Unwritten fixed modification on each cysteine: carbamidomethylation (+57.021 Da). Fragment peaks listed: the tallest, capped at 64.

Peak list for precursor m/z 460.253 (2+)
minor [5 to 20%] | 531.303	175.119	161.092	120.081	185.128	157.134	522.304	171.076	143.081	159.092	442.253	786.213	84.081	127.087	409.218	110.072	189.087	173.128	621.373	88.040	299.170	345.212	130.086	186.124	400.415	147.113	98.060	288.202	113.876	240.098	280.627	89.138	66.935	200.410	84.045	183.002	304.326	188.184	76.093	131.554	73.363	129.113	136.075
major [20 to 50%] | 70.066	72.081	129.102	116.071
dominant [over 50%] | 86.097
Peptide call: STSIGWLR, probability 95%
Molecular formula: C41H66N12O12 | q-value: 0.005
Matched peaks: 175.119 is y(1) +R, 288.202 is y(2) +L, 531.303 is y(4) +GW, 189.087 is b(2) +ST, 171.076 is b(2)-H2O, 161.092 is a(2), 86.097 is immonium L/I, 129.113 is immonium R, 159.092 is immonium W

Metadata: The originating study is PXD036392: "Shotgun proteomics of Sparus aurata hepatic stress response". Sample source (organism): Sparus aurata. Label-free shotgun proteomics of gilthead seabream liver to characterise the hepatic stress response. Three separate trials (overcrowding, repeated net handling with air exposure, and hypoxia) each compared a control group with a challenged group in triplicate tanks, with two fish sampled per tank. Recorded for this sample: material: liver; trial: overcrowding; time: 54 days. Digested with trypsin. Spectrometer: Q Exactive.